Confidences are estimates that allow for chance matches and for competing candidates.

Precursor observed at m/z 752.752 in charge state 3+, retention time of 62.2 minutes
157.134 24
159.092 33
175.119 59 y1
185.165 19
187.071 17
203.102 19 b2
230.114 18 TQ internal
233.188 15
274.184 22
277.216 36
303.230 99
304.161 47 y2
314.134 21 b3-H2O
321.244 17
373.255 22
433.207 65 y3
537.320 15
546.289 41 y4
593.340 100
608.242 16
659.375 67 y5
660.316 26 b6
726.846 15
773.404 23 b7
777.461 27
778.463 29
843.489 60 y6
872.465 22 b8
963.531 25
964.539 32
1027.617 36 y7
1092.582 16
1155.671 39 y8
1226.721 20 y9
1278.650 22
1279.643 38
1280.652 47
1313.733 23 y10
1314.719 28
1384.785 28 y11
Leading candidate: TTETQVLVASAQK[+56.0262]K[+56.0262]LLEER 0.90
Modifications: propionylation on K13 and propionylation on K14
Chemical formula: C98H170N26O34
Matched intensity: 46%
From protein: Histidine--tRNA ligase, cytoplasmic (HARS1, P12081)
Residues: 406-424
Organism: Homo sapiens
Precursor neutral mass: 2255.234 Da
Order not shown by the fragments: E3-V6

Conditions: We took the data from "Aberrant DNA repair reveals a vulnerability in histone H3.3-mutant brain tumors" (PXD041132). Organism: Homo sapiens. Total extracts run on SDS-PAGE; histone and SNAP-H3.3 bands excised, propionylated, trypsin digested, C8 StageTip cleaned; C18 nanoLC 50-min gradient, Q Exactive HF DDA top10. Experimental condition: run type: blank. For digestion, trypsin was used. Fragment spectra were generated by HCD and measured on Q Exactive HF.